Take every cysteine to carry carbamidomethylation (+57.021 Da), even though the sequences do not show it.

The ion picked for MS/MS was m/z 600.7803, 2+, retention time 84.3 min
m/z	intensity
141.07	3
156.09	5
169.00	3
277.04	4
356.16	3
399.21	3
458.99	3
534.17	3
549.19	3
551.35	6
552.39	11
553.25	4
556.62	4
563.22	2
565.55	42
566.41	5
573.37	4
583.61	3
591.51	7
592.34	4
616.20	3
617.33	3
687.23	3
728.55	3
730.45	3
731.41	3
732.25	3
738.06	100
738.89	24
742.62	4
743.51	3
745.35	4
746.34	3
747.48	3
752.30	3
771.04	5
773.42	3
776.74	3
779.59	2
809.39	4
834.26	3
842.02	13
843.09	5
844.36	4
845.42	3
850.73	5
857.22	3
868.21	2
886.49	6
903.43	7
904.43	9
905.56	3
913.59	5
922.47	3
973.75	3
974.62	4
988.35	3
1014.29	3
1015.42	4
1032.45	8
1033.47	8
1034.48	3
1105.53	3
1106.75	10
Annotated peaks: [(156.09, "y1 +H"), (356.16, "y3 +SL"), (903.43, "y8"), (1032.45, "y9 +E"), (565.55, "y10++ +P"), (169.00, "b2 +AP"), (141.07, "a2"), (904.43, "a9")]
Best match: APEGDDFLSLH 0.99
PTMs: none
Calculated mass: 1199.5459 Da
Mass error: +0.1 ppm
From protein: Splicing factor, arginine/serine-rich 19 (SCAF1, Q9H7N4)
Residues: 440-450
Neutral mass: 1199.546 Da
Order not shown by the fragments: G4-L8, S9-L10

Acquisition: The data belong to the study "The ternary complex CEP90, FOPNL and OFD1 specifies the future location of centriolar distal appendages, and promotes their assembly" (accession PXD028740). Taxonomy: Homo sapiens. Sample conditions: strain: HEK293 Flp-In T-REx; material: centrosome-nucleus complexes; extract: streptavidin pull-down (BioID). The peptides result from digestion with trypsin. The measurements used Orbitrap Fusion as the mass spectrometer and CID for fragmentation. Fragment masses are of low resolution, good to about 0.5 m/z.